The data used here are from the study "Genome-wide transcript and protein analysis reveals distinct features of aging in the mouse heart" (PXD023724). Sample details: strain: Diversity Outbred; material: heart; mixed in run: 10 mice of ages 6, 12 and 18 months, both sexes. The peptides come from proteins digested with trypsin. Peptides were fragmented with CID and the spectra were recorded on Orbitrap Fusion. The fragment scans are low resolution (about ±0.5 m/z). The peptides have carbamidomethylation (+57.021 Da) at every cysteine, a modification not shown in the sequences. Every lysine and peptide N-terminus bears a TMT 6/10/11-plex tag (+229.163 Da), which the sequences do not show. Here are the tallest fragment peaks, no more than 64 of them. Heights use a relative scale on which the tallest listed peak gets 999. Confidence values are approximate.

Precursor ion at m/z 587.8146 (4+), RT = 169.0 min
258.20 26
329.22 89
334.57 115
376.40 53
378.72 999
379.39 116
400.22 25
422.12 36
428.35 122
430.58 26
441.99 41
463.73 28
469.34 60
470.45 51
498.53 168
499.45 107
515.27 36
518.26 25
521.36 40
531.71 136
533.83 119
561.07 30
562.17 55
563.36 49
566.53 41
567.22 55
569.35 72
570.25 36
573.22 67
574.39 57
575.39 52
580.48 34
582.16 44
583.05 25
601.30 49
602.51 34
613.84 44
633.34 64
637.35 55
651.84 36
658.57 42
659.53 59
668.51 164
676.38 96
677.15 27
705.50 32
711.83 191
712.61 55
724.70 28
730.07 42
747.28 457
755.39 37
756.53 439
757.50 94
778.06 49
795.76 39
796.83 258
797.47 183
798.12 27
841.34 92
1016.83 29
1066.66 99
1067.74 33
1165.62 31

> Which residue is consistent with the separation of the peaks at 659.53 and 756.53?
The interval measures 97.00 and matches proline (P), residue mass 97.05.

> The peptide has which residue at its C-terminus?
Lysine (K)

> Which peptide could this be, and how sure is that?
YFQPGDEVWAAVPPWK (0.99)

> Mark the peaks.
y4(2+) 378.72, b11(2+) 747.28, y4 756.53, b12(2+) 796.83, b10(2+) 711.83, b3 668.51, y5(2+) 428.35, b7(2+) 533.83, b7 1066.66, b9(2+) 676.38, y4 isotope 757.50, y13(2+) 841.34, y3 659.53, y1 376.40, b7 isotope 1067.74, b8 1165.62

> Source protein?
NAD(P)H oxidoreductase RTN4IP1, mitochondrial (Rtn4ip1, Q924D0), residues 136 to 151.

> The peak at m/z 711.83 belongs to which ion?
The peak at m/z 711.83 is b10(2+): the first 10 residues (YFQPGDEVWA), charge 2+.

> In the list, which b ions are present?
b3, b7, b8, b9, b10, b11 and b12.